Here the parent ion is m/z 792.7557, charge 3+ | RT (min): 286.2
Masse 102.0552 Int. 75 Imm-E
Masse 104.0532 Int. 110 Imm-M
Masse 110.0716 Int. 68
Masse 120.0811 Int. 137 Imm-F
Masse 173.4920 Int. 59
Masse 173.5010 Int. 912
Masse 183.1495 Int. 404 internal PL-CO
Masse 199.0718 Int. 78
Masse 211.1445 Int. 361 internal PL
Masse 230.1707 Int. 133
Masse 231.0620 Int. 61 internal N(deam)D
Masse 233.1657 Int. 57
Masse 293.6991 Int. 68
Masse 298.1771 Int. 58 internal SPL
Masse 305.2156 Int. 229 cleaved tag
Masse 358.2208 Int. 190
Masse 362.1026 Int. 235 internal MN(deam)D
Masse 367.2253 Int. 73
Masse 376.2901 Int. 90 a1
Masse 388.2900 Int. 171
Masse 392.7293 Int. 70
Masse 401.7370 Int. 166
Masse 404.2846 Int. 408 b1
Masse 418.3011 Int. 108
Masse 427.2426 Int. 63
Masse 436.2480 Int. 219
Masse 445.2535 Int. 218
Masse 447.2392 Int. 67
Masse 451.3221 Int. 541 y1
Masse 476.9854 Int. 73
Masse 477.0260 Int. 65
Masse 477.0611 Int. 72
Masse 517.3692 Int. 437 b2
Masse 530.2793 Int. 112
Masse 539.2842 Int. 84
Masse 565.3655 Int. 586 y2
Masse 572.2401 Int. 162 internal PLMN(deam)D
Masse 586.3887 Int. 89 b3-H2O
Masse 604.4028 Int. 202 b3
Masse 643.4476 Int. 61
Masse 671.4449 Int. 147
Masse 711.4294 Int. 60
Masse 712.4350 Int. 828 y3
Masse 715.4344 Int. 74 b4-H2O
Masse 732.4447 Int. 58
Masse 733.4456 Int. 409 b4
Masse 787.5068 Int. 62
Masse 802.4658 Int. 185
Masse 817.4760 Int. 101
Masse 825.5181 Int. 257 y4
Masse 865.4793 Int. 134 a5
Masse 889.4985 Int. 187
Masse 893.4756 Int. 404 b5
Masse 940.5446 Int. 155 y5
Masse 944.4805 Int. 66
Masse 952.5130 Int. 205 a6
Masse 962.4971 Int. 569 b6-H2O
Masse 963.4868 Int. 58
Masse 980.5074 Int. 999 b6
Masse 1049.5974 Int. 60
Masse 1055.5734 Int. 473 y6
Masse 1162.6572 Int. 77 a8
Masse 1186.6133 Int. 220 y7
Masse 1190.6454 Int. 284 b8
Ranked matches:
#1 (tmtpro)-VLSEC(cam)SPLMN(deam)DIFNK(tmtpro) - almost certain, 99%
Modified residues: a TMTpro tag on the N-terminus, carbamidomethylation on C5, deamidation on N10 and a TMTpro tag on K15; Formula: C92[13C]14H172N20[15N]4O32S2; Mass error: +3.8 ppm; Share of listed intensity explained: 69%; Backbone bonds with an ion: 13 of 14; Precursor neutral mass: 2375.245 Da

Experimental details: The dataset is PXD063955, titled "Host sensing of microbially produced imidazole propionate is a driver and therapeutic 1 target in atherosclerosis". The sample was prepared from Mus musculus. Proteins were subjected to digestion with trypsin. MS2 spectra: HCD, acquired on Orbitrap Fusion.